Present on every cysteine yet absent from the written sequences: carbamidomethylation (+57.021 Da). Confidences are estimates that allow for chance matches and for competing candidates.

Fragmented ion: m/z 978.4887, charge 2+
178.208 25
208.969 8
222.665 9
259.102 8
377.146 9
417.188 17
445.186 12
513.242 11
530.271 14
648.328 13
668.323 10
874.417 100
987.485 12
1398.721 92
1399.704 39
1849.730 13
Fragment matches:
y6: 648.328
y8: 874.417
y9: 987.485
y13: 1398.721
b3: 259.102
b4: 445.186
a4: 417.188
Possible peptides: {"GSNWIPSNILPELGESDK": "probable"}
Mods: none
Elemental formula: C86H134N22O30
Precursor mass error: -0.4 ppm
Intensity explained: 65%
Backbone bonds with an ion: 6 of 17

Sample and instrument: Species listed for the study: Spodoptera frugiperda and Trichoplusia ni. The sample: strain: High Five; material: cells; extract: tryptic peptides, high pH reversed-phase prefractionated; method: MaxQuant Andromeda peak list, HCD FTMS. The peptides come from proteins digested with trypsin. Peaks come from MaxQuant's processed lists, in which most multiply charged fragments are given as 1+.